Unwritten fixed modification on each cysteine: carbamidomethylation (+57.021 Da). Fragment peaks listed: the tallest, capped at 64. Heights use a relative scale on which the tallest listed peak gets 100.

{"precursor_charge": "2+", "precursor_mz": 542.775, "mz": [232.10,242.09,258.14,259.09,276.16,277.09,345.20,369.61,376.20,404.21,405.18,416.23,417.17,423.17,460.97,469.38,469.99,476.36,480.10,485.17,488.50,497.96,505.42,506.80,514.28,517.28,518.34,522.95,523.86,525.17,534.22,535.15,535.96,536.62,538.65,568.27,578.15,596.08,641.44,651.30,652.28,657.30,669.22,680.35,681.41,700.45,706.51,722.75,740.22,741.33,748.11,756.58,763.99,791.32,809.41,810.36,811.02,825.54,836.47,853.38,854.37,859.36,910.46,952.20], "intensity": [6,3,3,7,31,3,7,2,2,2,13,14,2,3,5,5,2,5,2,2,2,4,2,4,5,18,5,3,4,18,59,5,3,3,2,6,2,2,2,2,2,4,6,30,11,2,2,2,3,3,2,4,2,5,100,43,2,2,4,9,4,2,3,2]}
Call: FQEYTAIGR
Probability: 99%
PTMs: none
Chemical formula: C49H73N13O15
Calculated mass: 1083.5349 Da
Share of listed intensity explained: 73%
Bonds covered: 7 of 8
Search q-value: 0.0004
Organism: Ceratopteris richardii
Precursor neutral mass: 1083.535 Da
Order taken from the database: F1-Q2
Peaks accounted for: y2+ (232.10) | b2-H2O+ (258.14) | b2+ (276.16) | y3+ (345.20) | b3+ (405.18) | y4+ (416.23) | y4+ iso1 (417.17) | y5+ (517.28) | y5+ iso1 (518.34) | precursor-H2O++ (534.22) | b4+ (568.27) | b5-H2O+ (651.30) | b5+ (669.22) | y6+ (680.35) | y6+ iso1 (681.41) | b6+ (740.22) | y7-H2O+ (791.32) | y7+ (809.41) | y7+ iso1 (810.36) | b7+ (853.38) | b7+ iso1 (854.37) | b8+ (910.46)

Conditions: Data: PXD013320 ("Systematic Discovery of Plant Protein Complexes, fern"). Derived from Ceratopteris richardii. Recorded for this sample: run type: fraction series; material: frond extract; extract: native extract, size exclusion chromatography. Protease: trypsin. Data acquired on Orbitrap Fusion. Fragment masses are of low resolution, good to about 0.5 m/z.